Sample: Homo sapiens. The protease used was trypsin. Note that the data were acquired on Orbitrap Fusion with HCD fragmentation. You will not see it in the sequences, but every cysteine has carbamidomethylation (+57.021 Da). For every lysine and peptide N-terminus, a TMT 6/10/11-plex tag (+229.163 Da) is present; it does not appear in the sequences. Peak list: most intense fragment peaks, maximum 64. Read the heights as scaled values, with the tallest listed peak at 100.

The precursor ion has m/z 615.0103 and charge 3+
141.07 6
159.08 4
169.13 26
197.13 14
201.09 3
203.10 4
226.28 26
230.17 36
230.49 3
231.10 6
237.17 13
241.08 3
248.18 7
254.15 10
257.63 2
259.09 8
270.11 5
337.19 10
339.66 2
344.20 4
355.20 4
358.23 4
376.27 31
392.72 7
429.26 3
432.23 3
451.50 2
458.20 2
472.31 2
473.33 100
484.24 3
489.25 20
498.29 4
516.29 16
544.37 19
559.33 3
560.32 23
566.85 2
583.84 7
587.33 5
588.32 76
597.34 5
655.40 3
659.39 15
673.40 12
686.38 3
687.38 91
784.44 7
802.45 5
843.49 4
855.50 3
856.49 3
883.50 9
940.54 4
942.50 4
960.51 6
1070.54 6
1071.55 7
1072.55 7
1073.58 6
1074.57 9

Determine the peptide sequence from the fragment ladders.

Precursor at m/z 615.0103 and 3+, hence neutral mass 1842.009 Da.

Take water plus a proton (19.018) as the start and read the y series from the C-terminus:
y1 376.27: +357.25 = K(+229.16)
y2 473.33: +97.06 = P
y3 544.37: +71.04 = A
y4 673.40: +129.03 = E
y5 802.45: +129.05 = E
y7 960.51: +158.06 = a gap consistent with A + S, or G + T
Final y -> MH+: 882.51 = an unresolved gap

b ions read from the N-terminal end; the starting point is a proton (1.007):
b2 432.23: +431.22 = a gap consistent with A + M, or D + S, after taking off the terminal +229.16
b3 489.25: +57.02 = G
b4 588.32: +99.07 = V
b5 687.38: +99.06 = V
b6 784.44: +97.06 = P
b7 883.50: +99.06 = V
b8 940.54: +57.04 = G

Given the precursor mass, the b ion at 940.54 and the y ion at 802.45 break bonds that are 101.03 apart: T

Result: [431.22 Da]GVVPVGTEEAPK, incomplete where a mass is shown.

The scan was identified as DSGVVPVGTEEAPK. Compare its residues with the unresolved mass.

Gap 431.22 -> [+229.1629]-DS (431.222)
Its calculated mass is 1842.014 Da, and the precursor gives 1842.009.

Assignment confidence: 99%
Peak annotations:
473.33 → y2
687.38 → b5
588.32 → b4
230.17 → intact tag
376.27 → y1
169.13 → VP-CO internal
560.32 → a4
489.25 → b3
544.37 → y3
659.39 → a5
197.13 → VP internal
237.17 → y2(2+)
673.40 → y4
254.15 → PVG internal
883.50 → b7
259.09 → EE internal
784.44 → b6
392.72 → y5-H2O(2+)
231.10 → TE internal
960.51 → y7
141.07 → GT-H2O internal
802.45 → y5
355.20 → PVGT internal
940.54 → b8
159.08 → GT internal
942.50 → y7-H2O
203.10 → TE-CO internal
241.08 → EE-H2O internal
484.24 → PVGTE internal
655.40 → y4-H2O
432.23 → b2
201.09 → EA internal